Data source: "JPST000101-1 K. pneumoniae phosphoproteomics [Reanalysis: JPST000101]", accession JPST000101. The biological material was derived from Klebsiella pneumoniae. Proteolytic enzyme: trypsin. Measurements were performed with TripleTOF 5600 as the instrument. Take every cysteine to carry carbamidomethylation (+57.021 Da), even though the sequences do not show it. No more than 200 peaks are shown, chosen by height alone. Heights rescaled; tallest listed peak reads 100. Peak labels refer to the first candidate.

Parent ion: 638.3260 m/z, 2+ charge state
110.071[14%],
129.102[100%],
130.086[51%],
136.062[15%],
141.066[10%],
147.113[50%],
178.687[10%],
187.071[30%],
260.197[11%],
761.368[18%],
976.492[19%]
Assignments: 147.113 is y1; 260.197 is y2; 761.368 is y7; 976.492 is y9; 187.071 is b2; 129.102 is y1-H2O; 130.086 is y1-NH3
Match: EGISKDDAEALK
Assignment confidence: probable, 90%
Competing matches: n/a
Mods: none
Chemical formula: C53H90N14O22
Calculated monoisotopic mass: 1274.6354 Da
Matched intensity: 85%
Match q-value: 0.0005
Protein: Large ribosomal subunit protein bL12 (rplL, A6TGN9)
Neutral mass: 1274.637 Da
Order not shown by the fragments: E1-G2, S4-K5, D6-A10